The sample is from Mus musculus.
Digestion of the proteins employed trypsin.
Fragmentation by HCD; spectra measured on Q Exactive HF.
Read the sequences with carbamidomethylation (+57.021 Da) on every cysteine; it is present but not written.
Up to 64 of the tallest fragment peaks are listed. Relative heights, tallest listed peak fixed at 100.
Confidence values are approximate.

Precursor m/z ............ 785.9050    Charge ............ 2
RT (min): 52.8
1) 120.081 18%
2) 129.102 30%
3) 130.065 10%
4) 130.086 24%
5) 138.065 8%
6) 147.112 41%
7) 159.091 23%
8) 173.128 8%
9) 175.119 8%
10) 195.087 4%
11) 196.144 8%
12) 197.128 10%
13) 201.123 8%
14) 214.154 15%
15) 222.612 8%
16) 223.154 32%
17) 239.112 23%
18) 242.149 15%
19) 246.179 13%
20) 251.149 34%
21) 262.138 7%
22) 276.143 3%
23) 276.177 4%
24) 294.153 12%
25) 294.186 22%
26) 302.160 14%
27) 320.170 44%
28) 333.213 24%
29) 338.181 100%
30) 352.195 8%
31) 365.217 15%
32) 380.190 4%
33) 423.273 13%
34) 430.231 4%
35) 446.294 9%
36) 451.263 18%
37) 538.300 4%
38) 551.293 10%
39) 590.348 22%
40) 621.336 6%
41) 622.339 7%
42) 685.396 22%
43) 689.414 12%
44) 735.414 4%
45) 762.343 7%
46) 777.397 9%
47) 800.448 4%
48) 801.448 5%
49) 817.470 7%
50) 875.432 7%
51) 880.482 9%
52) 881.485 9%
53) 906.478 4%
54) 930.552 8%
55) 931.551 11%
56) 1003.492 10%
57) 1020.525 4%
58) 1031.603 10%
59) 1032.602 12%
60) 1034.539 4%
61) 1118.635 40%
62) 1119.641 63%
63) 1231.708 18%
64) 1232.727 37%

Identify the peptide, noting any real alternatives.
  QLASHQNIQWAFK (confidence 99%)

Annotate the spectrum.
120.081 imm. F; 129.102 y_1-H2O; 130.086 y_1-NH3; 147.112 y_1; 159.091 imm. W; 214.154 a_2; 242.149 b_2; 365.217 y_3; 551.293 y_4; 762.343 b_7-NH3; 777.397 precursor-NH3++; 875.432 b_8-NH3; 906.478 y_7; 1003.492 b_9-NH3; 1020.525 b_9; 1034.539 y_8
Probably co-isolated: VTHLSTLQVGSLSVK [z=2] - 201.123 b_2; 246.179 y_2; 333.213 y_3; 338.181 b_3; 446.294 y_4; 451.263 b_4; 538.300 b_5; 590.348 y_6; 689.414 y_7; 817.470 y_8; 880.482 b_8; 930.552 y_9; 1031.603 y_10; 1118.635 y_11